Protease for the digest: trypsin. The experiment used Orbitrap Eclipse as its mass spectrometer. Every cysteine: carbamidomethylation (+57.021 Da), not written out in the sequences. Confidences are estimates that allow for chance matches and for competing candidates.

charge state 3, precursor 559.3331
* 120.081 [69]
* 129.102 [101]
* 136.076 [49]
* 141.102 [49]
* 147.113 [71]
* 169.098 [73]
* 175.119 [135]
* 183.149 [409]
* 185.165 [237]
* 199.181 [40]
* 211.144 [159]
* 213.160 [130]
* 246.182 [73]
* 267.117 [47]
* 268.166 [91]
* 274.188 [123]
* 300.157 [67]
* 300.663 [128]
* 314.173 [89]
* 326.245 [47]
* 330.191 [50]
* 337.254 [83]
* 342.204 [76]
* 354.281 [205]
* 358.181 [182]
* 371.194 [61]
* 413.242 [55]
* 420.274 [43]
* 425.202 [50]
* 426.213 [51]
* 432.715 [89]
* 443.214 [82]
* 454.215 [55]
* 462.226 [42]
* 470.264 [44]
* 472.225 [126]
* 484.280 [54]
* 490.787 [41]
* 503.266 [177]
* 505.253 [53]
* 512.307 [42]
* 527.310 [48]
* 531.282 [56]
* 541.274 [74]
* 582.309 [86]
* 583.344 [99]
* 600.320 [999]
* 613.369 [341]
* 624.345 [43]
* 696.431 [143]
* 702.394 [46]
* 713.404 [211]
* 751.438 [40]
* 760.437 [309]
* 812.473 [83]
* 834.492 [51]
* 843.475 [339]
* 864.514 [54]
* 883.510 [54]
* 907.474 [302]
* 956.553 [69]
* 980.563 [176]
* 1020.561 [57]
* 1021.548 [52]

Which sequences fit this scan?
- VILLDAAPAVLPPMGAK, probability 99%

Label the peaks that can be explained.
- 129.102: y1-H2O
- 147.113: y1
- 185.165: a2
- 213.160: b2
- 268.166: internal PAV
- 300.157: internal LDA
- 300.663: y6²⁺
- 326.245: b3
- 342.204: internal LLD
- 371.194: internal LDAA
- 413.242: internal LLDA
- 454.215: internal PPMGA
- 490.787: y10²⁺
- 503.266: y5
- 600.320: y6
- 696.431: b7
- 713.404: y7
- 812.473: y8
- 864.514: b9
- 883.510: y9
- 980.563: y10

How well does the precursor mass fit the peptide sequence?
The m/z calculates to 559.3320, so the error is +1.9 ppm.

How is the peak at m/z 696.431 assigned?
The m/z 696.431 peak is b7, meaning the first 7 residues (VILLDAA), charge 1+.

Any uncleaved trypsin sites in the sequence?
It has none.